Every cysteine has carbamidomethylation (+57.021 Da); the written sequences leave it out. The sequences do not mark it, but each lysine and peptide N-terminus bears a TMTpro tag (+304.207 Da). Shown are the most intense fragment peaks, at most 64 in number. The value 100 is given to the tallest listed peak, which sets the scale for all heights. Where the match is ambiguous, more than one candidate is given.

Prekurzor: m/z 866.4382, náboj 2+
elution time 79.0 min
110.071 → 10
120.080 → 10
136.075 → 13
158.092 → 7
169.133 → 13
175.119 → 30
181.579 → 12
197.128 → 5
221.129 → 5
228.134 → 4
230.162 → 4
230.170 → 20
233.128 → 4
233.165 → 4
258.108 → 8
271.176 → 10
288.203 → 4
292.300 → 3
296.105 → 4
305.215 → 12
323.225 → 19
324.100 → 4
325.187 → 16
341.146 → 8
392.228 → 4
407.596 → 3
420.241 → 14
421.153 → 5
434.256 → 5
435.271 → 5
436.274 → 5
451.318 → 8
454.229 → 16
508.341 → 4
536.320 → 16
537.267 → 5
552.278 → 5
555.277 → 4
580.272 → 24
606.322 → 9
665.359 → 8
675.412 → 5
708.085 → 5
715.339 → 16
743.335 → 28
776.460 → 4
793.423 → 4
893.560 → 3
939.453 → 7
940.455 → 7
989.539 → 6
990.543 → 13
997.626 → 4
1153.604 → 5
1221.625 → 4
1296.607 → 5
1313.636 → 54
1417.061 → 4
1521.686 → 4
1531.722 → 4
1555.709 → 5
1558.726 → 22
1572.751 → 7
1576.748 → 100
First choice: DCYPVQETFIR, probability 99%
Mods: only the fixed ones; Elemental formula: C71[13C]7H119N17[15N]2O23S; Bonds covered: 9 of 10; Protein match: Mammalian ependymin-related protein 1 (Epdr1, Q99M71); Protein positions: 171-181; Organism: Mus musculus; Measured neutral mass: 1730.862 Da; Order not shown by the fragments: P4-V5
Fragment ions: {"y1+": 175.12, "y2+": 288.20, "y3+": 435.27, "y4+": 536.32, "y5+": 665.36, "y6+": 793.42, "y8+": 989.54, "b1+": 420.24, "b2+": 580.27, "b3+": 743.34, "b5+": 939.45, "y1-NH3+": 158.09, "y2-NH3+": 271.18, "a2+": 552.28, "a3+": 715.34, "internal-PVQ": 325.19, "internal-CYP": 421.15, "internal-PVQE": 454.23, "internal-PVQET": 555.28, "immonium F": 120.08, "immonium Y": 136.08, "tag ion": 305.22, "b5+ 13C": 940.46}

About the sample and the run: The sample comes from Mus musculus. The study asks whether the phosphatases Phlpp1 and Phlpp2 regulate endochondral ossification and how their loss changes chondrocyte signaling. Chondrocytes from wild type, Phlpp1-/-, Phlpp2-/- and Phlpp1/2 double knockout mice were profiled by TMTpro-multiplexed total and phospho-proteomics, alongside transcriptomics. Sample conditions: material: chondrocytes; extract: total protein (unenriched); fraction: 08. The digest was prepared with trypsin. Data acquired on Orbitrap Fusion Lumos.